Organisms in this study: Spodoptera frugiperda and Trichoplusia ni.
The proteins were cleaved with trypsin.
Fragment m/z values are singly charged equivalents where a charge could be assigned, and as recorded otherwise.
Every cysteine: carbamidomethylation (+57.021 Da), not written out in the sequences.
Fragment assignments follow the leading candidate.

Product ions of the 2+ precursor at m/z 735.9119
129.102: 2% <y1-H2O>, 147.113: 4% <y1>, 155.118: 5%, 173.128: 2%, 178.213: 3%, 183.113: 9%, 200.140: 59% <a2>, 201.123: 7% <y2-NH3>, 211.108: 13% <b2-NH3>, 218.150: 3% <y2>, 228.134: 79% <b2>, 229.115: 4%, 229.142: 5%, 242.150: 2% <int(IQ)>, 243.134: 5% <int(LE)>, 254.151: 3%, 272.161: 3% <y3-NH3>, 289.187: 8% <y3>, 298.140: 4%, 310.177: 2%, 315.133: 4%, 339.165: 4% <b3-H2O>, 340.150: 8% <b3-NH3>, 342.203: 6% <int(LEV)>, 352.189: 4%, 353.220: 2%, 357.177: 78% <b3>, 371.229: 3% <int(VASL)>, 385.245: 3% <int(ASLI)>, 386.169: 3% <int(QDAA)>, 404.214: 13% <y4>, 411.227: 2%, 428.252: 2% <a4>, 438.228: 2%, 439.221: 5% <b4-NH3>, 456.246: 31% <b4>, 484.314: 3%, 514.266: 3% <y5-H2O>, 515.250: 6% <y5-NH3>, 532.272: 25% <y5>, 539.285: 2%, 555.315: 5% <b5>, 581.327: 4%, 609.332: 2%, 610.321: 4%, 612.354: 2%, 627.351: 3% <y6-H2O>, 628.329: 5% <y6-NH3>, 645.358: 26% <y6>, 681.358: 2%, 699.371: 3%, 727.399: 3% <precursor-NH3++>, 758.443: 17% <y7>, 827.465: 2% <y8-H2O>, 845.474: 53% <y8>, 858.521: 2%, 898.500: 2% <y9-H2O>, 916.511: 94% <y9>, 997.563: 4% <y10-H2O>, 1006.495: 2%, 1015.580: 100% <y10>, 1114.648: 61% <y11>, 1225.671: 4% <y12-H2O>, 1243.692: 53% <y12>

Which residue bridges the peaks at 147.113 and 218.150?
The spacing of 71.037 matches alanine (A), whose residue mass is 71.037.

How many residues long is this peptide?
Length: 14 residues.

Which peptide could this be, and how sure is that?
NLEVVASLIQDAAK
ID confidence: 99%

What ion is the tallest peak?
m/z 1015.580 = y10; the last 10 residues (VASLIQDAAK), charge 1+.